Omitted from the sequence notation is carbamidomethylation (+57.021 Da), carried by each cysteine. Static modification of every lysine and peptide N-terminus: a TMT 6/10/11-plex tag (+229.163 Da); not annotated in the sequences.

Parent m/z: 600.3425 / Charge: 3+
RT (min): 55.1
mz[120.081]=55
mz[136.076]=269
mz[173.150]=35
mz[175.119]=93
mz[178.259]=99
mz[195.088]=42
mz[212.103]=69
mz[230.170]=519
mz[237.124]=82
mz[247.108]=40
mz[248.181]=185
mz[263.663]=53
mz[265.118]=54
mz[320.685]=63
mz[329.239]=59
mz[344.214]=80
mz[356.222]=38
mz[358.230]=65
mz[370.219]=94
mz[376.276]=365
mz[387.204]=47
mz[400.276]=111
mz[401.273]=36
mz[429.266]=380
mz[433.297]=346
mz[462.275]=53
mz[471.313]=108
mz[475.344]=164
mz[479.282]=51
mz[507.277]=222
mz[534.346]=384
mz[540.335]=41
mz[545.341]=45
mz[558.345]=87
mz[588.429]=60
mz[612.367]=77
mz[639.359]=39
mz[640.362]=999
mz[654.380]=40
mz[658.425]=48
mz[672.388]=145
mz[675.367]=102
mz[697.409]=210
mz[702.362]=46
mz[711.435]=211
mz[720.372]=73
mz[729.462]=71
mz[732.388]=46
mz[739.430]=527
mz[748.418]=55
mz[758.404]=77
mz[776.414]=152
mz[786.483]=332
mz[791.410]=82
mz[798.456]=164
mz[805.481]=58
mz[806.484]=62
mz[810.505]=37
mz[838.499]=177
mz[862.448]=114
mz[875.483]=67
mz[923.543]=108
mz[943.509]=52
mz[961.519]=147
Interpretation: GAAPNVVYTYTGK
Chance of being right: 99%
Chemical formula: C77[13C]8H133N17[15N]2O23; Calculated mass: 1798.0031 Da; Mass error: +1.4 ppm; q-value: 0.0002; Observed mass: 1798.006 Da; Order taken from the database: G1-A2, P4-N5
Assigned peaks:
136.08 → Imm-Y
212.10 → internal PN
230.17 → tag ion
237.12 → internal YT-CO
247.11 → internal YT-H2O
265.12 → internal YT
358.23 → b2
376.28 → y1
401.27 → a3
429.27 → b3
433.30 → y2
534.35 → y3
612.37 → a5
640.36 → b5
697.41 → y4
711.44 → a6
739.43 → b6
798.46 → y5
810.51 → a7
838.50 → b7
943.51 → y6-H2O
961.52 → y6

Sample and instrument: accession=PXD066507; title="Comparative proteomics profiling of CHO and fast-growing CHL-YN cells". This one is from Cricetulus griseus. Experimental condition: tmt channels: CHO-K1-IgG cells, CHL-YN-IgG cells, lung tissue (triplicates); fraction: 12. For digestion, trypsin was used. Run on Orbitrap Fusion Lumos, fragmented with HCD.